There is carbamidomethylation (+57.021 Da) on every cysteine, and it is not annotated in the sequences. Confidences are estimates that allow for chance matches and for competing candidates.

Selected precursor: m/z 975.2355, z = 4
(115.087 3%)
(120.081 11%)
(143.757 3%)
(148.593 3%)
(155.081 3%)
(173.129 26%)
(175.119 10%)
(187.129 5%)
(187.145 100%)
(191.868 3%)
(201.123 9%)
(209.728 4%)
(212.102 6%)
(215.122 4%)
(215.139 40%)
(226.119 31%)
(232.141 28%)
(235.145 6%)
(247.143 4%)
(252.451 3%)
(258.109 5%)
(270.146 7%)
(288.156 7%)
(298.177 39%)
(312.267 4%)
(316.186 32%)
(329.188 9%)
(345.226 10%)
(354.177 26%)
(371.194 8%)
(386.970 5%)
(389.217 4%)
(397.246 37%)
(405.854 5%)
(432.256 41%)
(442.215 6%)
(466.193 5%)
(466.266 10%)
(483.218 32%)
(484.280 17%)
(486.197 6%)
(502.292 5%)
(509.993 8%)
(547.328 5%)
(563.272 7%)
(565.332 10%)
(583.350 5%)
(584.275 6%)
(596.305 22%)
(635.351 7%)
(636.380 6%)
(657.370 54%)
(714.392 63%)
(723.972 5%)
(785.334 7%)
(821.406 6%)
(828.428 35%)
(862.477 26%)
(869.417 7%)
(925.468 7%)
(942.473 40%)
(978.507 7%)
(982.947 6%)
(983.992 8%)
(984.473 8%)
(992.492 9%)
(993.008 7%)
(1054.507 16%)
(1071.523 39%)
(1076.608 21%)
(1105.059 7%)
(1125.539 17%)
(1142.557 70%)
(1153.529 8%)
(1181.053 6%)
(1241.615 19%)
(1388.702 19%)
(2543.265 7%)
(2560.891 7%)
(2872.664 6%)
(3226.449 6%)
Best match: TITVSVADVNDNTPNFPQPQQELFVAENNGPGASLGR picked at isotope +1 [85%]
Chemical formula: C168H262N48O59
Explained intensity: 78%
Measured neutral mass: 3896.913 Da (M+1 peak)
Order not shown by the fragments: T1-I2, V4-S5, V6-F16, P17-Q18, P19-L23, P31-A33
Explained peaks:
m/z 120.081: immonium F
m/z 155.081: int(GP)
m/z 173.129: int(TV-CO)
m/z 175.119: y1+
m/z 187.145: a2+
m/z 201.123: int(TV)
m/z 212.102: int(PN)
m/z 215.139: b2+
m/z 226.119: int(PQ)
m/z 232.141: y2+
m/z 247.143: int(FV)
m/z 258.109: int(QE)
m/z 270.146: int(TVS-H2O)
m/z 288.156: int(TVS)
m/z 298.177: b3-H2O+
m/z 316.186: b3+
m/z 329.188: y7++
m/z 345.226: y3+
m/z 354.177: int(QPQ)
m/z 371.194: int(QEL)
m/z 397.246: b4-H2O+
m/z 432.256: y4+
m/z 483.218: int(PQQE)
m/z 484.280: b5-H2O+
m/z 502.292: b5+
m/z 563.272: y12-NH3++
m/z 583.350: b6-H2O+
m/z 596.305: int(PQQEL)
m/z 657.370: y7+
m/z 714.392: y8+
m/z 828.428: y9+
m/z 942.473: y10+
m/z 983.992: y19-NH3++
m/z 992.492: y19++
m/z 1054.507: y11-NH3+
m/z 1071.523: y11+
m/z 1105.059: y21++
m/z 1125.539: y12-NH3+
m/z 1142.557: y12+
m/z 1241.615: y13+
m/z 1388.702: y14+

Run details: The sample was taken from Homo sapiens. The proteins underwent trypsin digestion. Fragmented using HCD.